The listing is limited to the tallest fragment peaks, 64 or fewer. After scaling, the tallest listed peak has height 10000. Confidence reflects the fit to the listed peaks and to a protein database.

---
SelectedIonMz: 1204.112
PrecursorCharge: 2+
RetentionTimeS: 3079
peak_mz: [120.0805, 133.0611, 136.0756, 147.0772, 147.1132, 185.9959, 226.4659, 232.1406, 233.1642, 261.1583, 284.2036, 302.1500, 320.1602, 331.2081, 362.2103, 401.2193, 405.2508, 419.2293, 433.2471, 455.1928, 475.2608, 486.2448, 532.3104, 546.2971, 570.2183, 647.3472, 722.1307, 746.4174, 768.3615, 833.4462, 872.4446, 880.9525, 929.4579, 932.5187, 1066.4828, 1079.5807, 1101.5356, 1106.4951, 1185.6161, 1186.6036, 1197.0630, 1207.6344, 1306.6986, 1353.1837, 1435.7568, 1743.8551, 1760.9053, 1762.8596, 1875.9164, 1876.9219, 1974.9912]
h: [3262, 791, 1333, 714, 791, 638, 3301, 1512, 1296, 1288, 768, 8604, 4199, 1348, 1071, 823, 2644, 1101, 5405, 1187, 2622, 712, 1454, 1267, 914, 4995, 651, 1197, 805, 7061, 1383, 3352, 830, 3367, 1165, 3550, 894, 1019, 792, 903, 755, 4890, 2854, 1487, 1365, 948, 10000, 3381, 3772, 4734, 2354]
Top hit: ATFIVDPNNEVQFVSVTAGSVGR - secure, 99%
Elemental formula: C106H167N29O35
Calculated mass: 2406.2179 Da
Bonds covered: 16 of 22
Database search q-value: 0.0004
Residues the ladder does not order: A1-F3, P7-N9, G19-S20, G22-R23
Peak annotations: 120.0805 -> F immonium; 232.1406 -> y2; 233.1642 -> internal FI-CO; 261.1583 -> internal FI; 302.1500 -> b3-H2O; 320.1602 -> b3; 331.2081 -> y3; 362.2103 -> internal TFI; 401.2193 -> y4-NH3; 405.2508 -> a4; 433.2471 -> b4; 475.2608 -> y5; 532.3104 -> b5; 546.2971 -> y6; 647.3472 -> b6; 746.4174 -> y8; 833.4462 -> y9; 872.4446 -> y17-NH3²⁺; 880.9525 -> y17²⁺; 929.4579 -> y18-H2O²⁺; 932.5187 -> y10; 1079.5807 -> y11; 1101.5356 -> b10; 1207.6344 -> y12; 1306.6986 -> y13; 1435.7568 -> y14; 1743.8551 -> b16-NH3; 1760.9053 -> b16; 1875.9164 -> y18; 1876.9219 -> y18 isotope; 1974.9912 -> y19

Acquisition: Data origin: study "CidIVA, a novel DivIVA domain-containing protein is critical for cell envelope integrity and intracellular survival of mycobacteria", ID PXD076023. Sample conditions: organism: Mycobacterium smegmatis; material: cell lysate immunoprecipitate; treatment: anti-FLAG pull-down; time: 12 h growth. Proteolytic enzyme: trypsin. The instrument was orbitrap, and the fragmentation method was HCD.